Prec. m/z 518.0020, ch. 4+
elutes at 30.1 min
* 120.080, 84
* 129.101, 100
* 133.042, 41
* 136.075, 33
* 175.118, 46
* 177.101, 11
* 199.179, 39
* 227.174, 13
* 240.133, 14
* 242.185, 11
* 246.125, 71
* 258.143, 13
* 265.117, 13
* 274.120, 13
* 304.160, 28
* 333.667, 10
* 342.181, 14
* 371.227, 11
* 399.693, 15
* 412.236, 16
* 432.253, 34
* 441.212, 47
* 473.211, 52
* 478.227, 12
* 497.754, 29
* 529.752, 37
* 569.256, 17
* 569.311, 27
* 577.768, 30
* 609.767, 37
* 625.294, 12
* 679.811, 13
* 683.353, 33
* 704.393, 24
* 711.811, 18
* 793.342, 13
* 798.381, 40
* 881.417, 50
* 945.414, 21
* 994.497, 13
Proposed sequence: LLKEYGFC[+57.0215]IM[+15.9949]DNHKER, 99%
PTMs: carbamidomethylation on C8 and oxidation on M10
Elemental formula: C90H141N25O27S2
Precursor error: -3.9 ppm
Source protein: DNA topoisomerase 1 (TOP1, P11387)
Residues: 334-349
Organism: Homo sapiens
Precursor neutral mass: 2067.979 Da
Assignments:
* 120.080, 84 "Imm-F"
* 129.101, 100 "unassigned"
* 133.042, 41 "Imm-C(cam)"
* 136.075, 33 "Imm-Y"
* 175.118, 46 "y1"
* 177.101, 11 "unassigned"
* 199.179, 39 "a2"
* 227.174, 13 "b2"
* 240.133, 14 "internal-KE-H2O"
* 242.185, 11 "internal-LK"
* 246.125, 71 "internal-C[+57.0215]I-CO"
* 258.143, 13 "internal-KE"
* 265.117, 13 "unassigned"
* 274.120, 13 "internal-C[+57.0215]I"
* 304.160, 28 "y2"
* 333.667, 10 "y5-NH3 2+"
* 342.181, 14 "y5 2+"
* 371.227, 11 "internal-LKE"
* 399.693, 15 "y6 2+"
* 412.236, 16 "unassigned"
* 432.253, 34 "y3"
* 441.212, 47 "y7-CH4SO 2+"
* 473.211, 52 "y7 2+"
* 478.227, 12 "internal-KEYG"
* 497.754, 29 "y8-CH4SO 2+"
* 529.752, 37 "y8 2+"
* 569.256, 17 "unassigned"
* 569.311, 27 "y4"
* 577.768, 30 "y9-CH4SO 2+"
* 609.767, 37 "y9 2+"
* 625.294, 12 "unassigned"
* 679.811, 13 "y11-CH4SO 2+"
* 683.353, 33 "y5"
* 704.393, 24 "b6"
* 711.811, 18 "y11 2+"
* 793.342, 13 "y12 2+"
* 798.381, 40 "y6"
* 881.417, 50 "y7-CH4SO"
* 945.414, 21 "y7"
* 994.497, 13 "y8-CH4SO"

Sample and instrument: In terms of species, the sample is from Homo sapiens. Experimental condition: clinical group: histologically normal; time: fetal; material: heart; extract: basic reversed-phase peptide fractionation; method: basic reversed-phase fractionation, LTQ Orbitrap Elite; fraction: 19. The enzyme used for digestion was trypsin. Fragmentation by HCD.